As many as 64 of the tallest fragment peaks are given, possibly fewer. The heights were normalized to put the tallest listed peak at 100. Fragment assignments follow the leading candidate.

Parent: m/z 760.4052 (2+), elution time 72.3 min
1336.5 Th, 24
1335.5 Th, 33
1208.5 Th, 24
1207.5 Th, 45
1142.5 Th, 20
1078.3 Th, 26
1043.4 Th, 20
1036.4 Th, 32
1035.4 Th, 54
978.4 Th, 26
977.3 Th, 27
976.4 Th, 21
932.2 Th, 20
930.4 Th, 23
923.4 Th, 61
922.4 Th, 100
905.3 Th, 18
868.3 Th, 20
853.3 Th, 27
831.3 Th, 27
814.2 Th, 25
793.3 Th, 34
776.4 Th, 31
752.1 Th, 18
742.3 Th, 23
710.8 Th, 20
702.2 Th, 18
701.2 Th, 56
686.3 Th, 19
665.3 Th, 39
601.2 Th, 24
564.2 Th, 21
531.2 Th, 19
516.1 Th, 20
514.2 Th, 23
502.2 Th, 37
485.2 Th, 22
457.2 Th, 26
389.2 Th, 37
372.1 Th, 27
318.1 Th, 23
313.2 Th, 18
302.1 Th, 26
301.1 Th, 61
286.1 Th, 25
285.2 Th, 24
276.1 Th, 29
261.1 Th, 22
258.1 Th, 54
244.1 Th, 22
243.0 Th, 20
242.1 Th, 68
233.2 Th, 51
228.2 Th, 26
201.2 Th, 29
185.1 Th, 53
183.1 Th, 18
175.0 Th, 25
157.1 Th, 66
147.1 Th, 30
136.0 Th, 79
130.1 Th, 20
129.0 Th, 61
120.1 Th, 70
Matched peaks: 147.1 is y1, 276.1 is y2, 389.2 is y3, 502.2 is y4, 665.3 is y5, 793.3 is y6, 922.4 is y7, 1035.4 is y8, 1207.5 is y9, 1335.5 is y11, 185.1 is b2, 242.1 is b3, 313.2 is b4, 485.2 is b5, 129.0 is y1-18, 258.1 is y2-18, 372.1 is y3-17, 776.4 is y6-17, 157.1 is a2, 285.2 is a4, 457.2 is a5, 136.0 is imm(Y), 923.4 is y7 M+1, 1036.4 is y8 M+1, 1208.5 is y9 M+1, 1336.5 is y11 M+1
Best match: LAGAD(+57.02)IEQYLLEK - 90%
Mods: carbamidomethylation on D5
Formula: C68H110N16O23
Calculated monoisotopic mass: 1518.7930 Da
Share of listed intensity explained: 53%
Measured neutral mass: 1518.796 Da

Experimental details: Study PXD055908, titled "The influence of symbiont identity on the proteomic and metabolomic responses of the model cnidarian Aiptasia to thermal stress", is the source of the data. Species sampled: Exaiptasia diaphana. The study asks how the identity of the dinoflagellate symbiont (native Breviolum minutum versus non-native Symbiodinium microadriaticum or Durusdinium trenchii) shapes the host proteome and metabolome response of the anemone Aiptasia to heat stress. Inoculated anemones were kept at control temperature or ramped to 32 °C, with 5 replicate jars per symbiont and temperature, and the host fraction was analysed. Experimental condition: material: host tissue fraction (symbionts removed). Enzyme used for proteolysis: trypsin. For these measurements the instrument was Orbitrap Fusion Lumos and fragmentation was done by HCD. Expect fragment mass errors of up to 0.5 m/z.